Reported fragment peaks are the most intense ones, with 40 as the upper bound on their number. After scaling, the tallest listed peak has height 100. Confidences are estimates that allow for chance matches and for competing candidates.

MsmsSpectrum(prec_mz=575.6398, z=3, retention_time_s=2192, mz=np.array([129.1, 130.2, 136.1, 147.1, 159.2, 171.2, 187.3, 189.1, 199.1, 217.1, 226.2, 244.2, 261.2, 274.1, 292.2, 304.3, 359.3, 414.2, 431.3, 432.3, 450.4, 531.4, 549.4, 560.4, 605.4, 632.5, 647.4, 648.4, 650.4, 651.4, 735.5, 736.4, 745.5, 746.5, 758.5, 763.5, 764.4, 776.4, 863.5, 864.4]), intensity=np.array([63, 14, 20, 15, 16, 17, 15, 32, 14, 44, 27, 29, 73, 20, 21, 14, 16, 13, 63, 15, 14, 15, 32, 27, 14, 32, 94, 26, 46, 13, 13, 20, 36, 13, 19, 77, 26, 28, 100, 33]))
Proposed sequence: ASYKVTLVSESEGLNK
Estimated probability: 99%
Precursor error: -1.0 ppm
Intensity explained: 73%
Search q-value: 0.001
Precursor neutral mass: 1723.898 Da
What each peak is: 129.1 y1-18 | 136.1 Y immonium | 147.1 y1 | 159.2 b2 | 244.2 y2-17 | 261.2 y2 | 304.3 b3-18 | 414.2 y4-17 | 431.3 y4 | 450.4 b4 | 549.4 b5 | 560.4 y5 | 647.4 y6 | 648.4 y6 isotope | 650.4 b6 | 651.4 b6 isotope | 735.5 a7 | 745.5 b7-18 | 758.5 y7-18 | 763.5 b7 | 764.4 b7 isotope | 776.4 y7 | 863.5 y8 | 864.4 y8 isotope

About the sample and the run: The protein sample was treated with trypsin for digestion. Mass spectrometer Orbitrap Fusion, fragmentation HCD. MS2 resolution: low (0.5 m/z tolerance).